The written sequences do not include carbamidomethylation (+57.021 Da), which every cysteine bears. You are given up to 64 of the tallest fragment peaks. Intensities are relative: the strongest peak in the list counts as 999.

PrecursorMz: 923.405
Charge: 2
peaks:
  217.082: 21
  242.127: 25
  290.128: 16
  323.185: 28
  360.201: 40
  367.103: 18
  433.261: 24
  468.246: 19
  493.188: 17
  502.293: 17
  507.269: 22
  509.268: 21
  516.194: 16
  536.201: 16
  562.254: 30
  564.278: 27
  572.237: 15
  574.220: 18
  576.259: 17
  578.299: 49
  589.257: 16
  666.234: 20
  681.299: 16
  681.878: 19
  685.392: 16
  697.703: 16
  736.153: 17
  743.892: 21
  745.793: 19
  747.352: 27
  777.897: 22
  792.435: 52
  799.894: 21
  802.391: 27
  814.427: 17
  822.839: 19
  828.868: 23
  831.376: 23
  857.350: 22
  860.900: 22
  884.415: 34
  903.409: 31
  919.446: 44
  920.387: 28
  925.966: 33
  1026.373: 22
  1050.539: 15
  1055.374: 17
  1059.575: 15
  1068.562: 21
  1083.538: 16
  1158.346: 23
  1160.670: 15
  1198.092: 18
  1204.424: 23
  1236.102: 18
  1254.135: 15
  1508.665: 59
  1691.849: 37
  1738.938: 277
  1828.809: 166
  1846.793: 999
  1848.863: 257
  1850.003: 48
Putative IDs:
1) WMSEEDFEK(+86.04)AFNAR - 40%
2) something else - 60%
Fragment assignments: 360.201 y3+; 507.269 y4+; 578.299 y5+; 792.435 y6+; 1068.562 y8+; 1050.539 y8-H2O+; 516.194 b4-H2O+; 290.128 a2+

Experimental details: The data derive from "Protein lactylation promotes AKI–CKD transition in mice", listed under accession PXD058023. This sample is of Mus musculus origin. The sample: material: kidney. Proteolysis: trypsin. The spectra were recorded on timsTOF Pro. Multiply charged fragments may be listed at their singly charged m/z, since the data were charge-deconvoluted.